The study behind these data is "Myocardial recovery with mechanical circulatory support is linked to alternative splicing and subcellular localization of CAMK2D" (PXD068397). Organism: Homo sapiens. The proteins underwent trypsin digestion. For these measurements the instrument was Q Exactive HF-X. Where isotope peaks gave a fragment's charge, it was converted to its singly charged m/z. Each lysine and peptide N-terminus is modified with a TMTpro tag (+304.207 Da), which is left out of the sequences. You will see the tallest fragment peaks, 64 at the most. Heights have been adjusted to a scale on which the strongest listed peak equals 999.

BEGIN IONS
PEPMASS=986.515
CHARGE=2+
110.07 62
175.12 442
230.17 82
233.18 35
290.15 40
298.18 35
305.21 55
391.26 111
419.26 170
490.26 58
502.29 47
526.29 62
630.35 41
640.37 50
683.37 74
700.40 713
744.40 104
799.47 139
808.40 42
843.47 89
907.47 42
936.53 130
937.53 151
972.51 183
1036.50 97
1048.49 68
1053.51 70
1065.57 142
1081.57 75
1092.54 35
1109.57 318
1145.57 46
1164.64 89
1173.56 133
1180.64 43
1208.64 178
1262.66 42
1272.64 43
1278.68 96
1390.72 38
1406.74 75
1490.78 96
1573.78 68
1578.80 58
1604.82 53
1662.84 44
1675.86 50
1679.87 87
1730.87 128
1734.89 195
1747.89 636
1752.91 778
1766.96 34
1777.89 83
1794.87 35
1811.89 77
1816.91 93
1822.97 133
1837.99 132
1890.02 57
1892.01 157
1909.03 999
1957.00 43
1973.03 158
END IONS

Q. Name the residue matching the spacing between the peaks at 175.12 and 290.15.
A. The step is 115.03; aspartate (D) has residue mass 115.03 and matches it.

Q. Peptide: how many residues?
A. 14 residues in total.

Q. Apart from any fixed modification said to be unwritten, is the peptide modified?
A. Yes, modified as follows: oxidation on M2.

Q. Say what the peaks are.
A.
m/z 175.12: y1
m/z 290.15: y2
m/z 490.26: y4
m/z 700.40: y6
m/z 799.47: y7
m/z 936.53: y8
m/z 1065.57: y9
m/z 1164.64: y10
m/z 1278.68: y11
m/z 1406.74: y12
m/z 419.26: b1
m/z 808.40: b4
m/z 907.47: b5
m/z 1036.50: b6
m/z 1173.56: b7
m/z 1272.64: b8
m/z 683.37: y6-NH3
m/z 502.29: b2-CH4SO
m/z 630.35: b3-CH4SO
m/z 744.40: b4-CH4SO
m/z 843.47: b5-CH4SO
m/z 972.51: b6-CH4SO
m/z 1109.57: b7-CH4SO
m/z 1208.64: b8-CH4SO
m/z 391.26: a1
m/z 1145.57: a7
m/z 298.18: internal PLS
m/z 526.29: internal PLSLD
m/z 110.07: imm. H
m/z 305.21: whole tag
m/z 937.53: y8 isotope

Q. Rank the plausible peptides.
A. NM[Oxidation]QNVEHVPLSLDR (prob. 0.99)

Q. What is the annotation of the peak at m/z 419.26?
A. Peak at m/z 419.26, assigned b1: the first residue (N), charge 1+.

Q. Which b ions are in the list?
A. b1, b4, b5, b6, b7 and b8.

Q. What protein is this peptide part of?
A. Proteasome subunit beta type-1 (PSMB1, P20618), residues 185 to 198.